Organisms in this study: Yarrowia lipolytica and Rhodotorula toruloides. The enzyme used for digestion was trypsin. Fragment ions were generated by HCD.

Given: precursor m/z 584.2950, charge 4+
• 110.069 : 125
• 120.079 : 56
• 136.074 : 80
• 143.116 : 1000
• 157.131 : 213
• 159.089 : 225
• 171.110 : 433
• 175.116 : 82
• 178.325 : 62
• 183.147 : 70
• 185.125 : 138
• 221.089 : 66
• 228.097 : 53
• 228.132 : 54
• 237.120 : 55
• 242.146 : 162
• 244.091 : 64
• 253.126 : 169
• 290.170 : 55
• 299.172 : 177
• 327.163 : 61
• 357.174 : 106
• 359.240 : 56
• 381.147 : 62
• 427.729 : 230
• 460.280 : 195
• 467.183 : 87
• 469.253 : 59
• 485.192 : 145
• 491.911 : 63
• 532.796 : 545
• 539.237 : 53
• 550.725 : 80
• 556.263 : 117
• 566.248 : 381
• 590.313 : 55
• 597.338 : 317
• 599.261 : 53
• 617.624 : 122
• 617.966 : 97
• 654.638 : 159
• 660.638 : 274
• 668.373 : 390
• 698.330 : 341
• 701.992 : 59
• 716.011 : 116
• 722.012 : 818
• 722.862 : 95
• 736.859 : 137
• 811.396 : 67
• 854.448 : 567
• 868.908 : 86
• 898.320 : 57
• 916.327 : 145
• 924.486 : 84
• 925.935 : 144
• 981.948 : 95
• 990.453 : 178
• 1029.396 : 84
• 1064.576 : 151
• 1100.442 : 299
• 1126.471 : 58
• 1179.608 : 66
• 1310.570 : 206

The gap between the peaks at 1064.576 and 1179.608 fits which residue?
The gap is 115.032, which matches aspartate (D), residue mass 115.027.

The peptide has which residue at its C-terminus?
R = arginine.

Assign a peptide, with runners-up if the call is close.
AVALENYEHQDPIWAHTAIR
Match confidence: 0.99
Runners-up: nothing close

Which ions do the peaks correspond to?
immonium H (110.069), immonium Y (136.074), a2 (143.116), internal AL-CO (157.131), immonium W (159.089), b2 (171.110), y1 (175.116), internal AL (185.125), b3 (242.146), internal EN (244.091), y5-H2O^2+ (290.170), y5^2+ (299.172), internal LEN (357.174), internal HQD (381.147), y7^2+ (427.729), y4 (460.280), y9^2+ (532.796), y10^2+ (590.313), y5 (597.338), y15^3+ (617.624), y16^3+ (660.638), y6 (668.373), y17^3+ (698.330), y18^3+ (722.012), y12^2+ (722.862), y7 (854.448), y14^2+ (868.908), y15^2+ (925.935), y16-NH3^2+ (981.948), y16^2+ (990.453), y9 (1064.576), y10 (1179.608)

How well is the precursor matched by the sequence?
Against the calculated m/z of 584.2961, the error is -1.9 ppm.

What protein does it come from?
RHTO0S10e06854g1_1 (RHTO0S_10e06854g, A0A061B755, Rhodotorula toruloides), residues 560 to 579 (shared; other genes: 1).